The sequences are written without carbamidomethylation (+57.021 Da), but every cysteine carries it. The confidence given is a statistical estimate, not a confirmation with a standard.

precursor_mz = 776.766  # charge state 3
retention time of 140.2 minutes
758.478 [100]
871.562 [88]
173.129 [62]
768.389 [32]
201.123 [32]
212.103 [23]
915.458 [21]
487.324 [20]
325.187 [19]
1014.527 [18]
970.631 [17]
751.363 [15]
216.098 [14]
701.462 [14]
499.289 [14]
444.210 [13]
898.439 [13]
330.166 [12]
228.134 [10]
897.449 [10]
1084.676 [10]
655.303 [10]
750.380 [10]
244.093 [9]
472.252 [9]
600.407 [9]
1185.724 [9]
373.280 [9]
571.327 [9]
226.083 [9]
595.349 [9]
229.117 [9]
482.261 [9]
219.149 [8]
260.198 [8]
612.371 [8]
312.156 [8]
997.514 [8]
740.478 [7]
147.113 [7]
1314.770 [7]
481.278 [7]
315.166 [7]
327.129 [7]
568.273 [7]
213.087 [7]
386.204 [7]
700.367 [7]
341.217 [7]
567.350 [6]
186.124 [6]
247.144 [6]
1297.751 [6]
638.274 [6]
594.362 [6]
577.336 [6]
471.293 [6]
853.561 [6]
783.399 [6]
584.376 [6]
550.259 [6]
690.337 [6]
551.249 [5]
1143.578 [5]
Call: SIENPNIFVETNVLGTLNLLK - almost certain
Mods: none
Monoisotopic mass: 2327.2737 Da
Cleavages seen: 18 of 20
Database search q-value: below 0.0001
Source protein: dTDP-glucose 4,6-dehydratase (B9G79_09740, A0A1Z3N8N3)
Taxon: Bdellovibrio bacteriovorus
Neutral mass: 2327.276 Da
Residues the ladder does not order: S1-I2, P5-N6
Ions assigned:
y1 147.113
y2 260.198
y3 373.280
y4 487.324
y5 600.407
y6 701.462
y7 758.478
y8 871.562
y9 970.631
y10 1084.676
y11 1185.724
y12 1314.770
b2 201.123
b3 330.166
b4 444.210
b6 655.303
b7 768.389
b8 915.458
b9 1014.527
b10 1143.578
y8-H2O 853.561
y12-NH3 1297.751
b3-H2O 312.156
b6-NH3 638.274
b7-H2O 750.380
b7-NH3 751.363
b8-H2O 897.449
b8-NH3 898.439
a2 173.129
int(NP) 212.103
int(TN) 216.098
int(FV-CO) 219.149
int(EN-H2O) 226.083
int(NI) 228.134
int(VE) 229.117
int(EN) 244.093
int(FV) 247.144
int(TNV) 315.166
int(PNI) 325.187
int(LNL) 341.217
int(GTLN) 386.204
int(PNIF) 472.252
int(PNIFV) 571.327
int(PNIFVE) 700.367

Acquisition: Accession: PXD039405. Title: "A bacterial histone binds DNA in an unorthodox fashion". Enzymatic digestion was performed using trypsin. The spectra were recorded with HCD fragmentation.